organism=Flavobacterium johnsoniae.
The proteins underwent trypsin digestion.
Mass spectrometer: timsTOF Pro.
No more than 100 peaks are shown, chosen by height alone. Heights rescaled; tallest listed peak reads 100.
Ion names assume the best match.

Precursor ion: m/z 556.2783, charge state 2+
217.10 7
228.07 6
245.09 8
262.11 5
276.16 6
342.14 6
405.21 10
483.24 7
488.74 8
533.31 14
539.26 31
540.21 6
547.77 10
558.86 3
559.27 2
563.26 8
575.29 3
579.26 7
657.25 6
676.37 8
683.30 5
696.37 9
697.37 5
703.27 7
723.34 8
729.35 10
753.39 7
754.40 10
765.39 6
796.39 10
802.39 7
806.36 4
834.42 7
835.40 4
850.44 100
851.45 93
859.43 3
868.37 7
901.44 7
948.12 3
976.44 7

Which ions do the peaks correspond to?
276.16 -> y(2)+ +TR; 405.21 -> y(3)+ +E; 533.31 -> y(4)+ +K; 696.37 -> y(5)+ +Y; 753.39 -> y(6)+ +G; 850.44 -> y(7)+ +P; 579.26 -> b(5)+; 245.09 -> b(2)-NH3+; 342.14 -> b(3)-NH3+; 547.77 -> prec-NH3++; 575.29 -> PGYKE internal; 697.37 -> y(5)+ M+1; 851.45 -> y(7)+ M+1

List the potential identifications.
FNPGYKETR
Assignment confidence: almost certain

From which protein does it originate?
Uncharacterized lipoprotein YddW, UPF0748 family (SAMN05444388_102369, A0A1M5J3A6), residues 160 to 168; number of other genes with the same peptide: 1.